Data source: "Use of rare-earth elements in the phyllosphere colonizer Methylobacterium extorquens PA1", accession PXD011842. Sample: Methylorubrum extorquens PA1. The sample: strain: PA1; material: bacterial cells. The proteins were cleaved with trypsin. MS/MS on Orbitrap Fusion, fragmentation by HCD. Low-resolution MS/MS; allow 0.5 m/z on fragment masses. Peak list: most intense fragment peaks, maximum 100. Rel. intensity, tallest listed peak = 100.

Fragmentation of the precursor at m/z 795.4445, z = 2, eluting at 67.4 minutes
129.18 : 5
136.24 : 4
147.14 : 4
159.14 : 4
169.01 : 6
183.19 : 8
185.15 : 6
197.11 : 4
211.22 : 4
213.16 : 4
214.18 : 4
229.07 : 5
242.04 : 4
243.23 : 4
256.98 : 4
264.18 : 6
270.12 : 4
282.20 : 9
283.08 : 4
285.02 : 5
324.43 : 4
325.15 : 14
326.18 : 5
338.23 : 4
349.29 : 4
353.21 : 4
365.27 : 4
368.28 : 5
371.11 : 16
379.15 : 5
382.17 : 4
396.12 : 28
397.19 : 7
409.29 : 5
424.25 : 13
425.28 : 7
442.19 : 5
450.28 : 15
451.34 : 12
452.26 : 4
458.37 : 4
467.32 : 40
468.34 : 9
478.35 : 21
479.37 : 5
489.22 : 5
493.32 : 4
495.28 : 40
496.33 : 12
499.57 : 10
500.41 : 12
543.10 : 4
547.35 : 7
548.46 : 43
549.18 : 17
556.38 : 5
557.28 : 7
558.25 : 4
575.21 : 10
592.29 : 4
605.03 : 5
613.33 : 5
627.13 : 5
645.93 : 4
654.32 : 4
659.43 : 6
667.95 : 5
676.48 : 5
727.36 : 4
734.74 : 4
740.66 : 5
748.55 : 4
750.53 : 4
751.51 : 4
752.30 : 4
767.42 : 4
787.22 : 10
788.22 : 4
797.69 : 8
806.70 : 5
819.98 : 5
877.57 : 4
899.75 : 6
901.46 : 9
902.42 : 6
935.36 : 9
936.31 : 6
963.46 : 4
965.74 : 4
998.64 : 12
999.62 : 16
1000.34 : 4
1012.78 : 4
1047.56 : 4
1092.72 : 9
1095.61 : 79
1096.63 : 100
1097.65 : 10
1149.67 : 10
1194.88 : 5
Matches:
- APLNVPPPAGPSFGIR (90%)
Monoisotopic mass: 1588.8726 Da | Mass error: +1.2 ppm | Bonds covered: 7 of 15 | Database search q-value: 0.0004 | Order not shown by the fragments: A1-P2, P8-G10, P11-R16
Identified fragments: [(169.01, "b2"), (264.18, "b3-H2O"), (282.20, "b3"), (368.28, "a4"), (379.15, "b4-NH3"), (396.12, "b4"), (397.19, "b4 iso1"), (467.32, "a5"), (478.35, "b5-NH3"), (479.37, "b5-NH3 iso1"), (495.28, "b5"), (496.33, "b5 iso1"), (548.46, "y11++"), (575.21, "b6-NH3"), (592.29, "b6"), (659.43, "y6-NH3"), (676.48, "y6"), (901.46, "y9"), (902.42, "y9 iso1"), (998.64, "y10"), (1095.61, "y11")]